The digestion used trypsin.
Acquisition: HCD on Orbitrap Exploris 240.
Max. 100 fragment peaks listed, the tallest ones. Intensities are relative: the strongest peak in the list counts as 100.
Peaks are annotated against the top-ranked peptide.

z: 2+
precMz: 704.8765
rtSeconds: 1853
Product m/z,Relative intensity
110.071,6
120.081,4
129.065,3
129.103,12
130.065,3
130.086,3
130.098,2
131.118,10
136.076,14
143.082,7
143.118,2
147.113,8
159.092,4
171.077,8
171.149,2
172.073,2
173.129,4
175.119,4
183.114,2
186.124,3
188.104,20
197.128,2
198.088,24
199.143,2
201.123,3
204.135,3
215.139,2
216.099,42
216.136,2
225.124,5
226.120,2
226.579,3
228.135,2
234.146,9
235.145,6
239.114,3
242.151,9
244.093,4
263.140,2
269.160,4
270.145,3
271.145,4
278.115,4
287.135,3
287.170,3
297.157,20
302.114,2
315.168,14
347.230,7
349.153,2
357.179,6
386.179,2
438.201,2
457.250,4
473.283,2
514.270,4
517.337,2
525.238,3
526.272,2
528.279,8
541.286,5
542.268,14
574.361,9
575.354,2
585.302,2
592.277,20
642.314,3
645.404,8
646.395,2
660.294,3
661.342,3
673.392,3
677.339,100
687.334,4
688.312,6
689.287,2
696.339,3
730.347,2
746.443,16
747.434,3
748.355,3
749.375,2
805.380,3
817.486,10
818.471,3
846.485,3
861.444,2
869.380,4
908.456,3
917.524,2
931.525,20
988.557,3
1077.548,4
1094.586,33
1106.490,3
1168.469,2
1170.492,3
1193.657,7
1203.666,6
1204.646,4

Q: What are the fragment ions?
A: b2 (216.099), y11 (1094.586), b2-H2O (198.088), b3-H2O (297.157), a2 (188.104), b5 (592.277), y10 (931.525), y8 (746.443), b3 (315.168), imm. Y (136.076), y1-H2O (129.103), y9 (817.486), y6 (574.361), y2 (234.146), y1 (147.113), y3 (347.230), y12 (1193.657), internal-VY-CO (235.145), internal-TV-CO (173.129), internal-YN (278.115), y1-NH3 (130.086), internal-NAT (287.135), internal-TV (201.123), internal-AG (129.065), a3 (287.170), y2-H2O (216.136), internal-GGI (228.135), internal-TV-H2O (183.114), internal-YNA (349.153), y5 (517.337), internal-VY (263.140)

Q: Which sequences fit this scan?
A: NTVYNATAGGIISK - 99%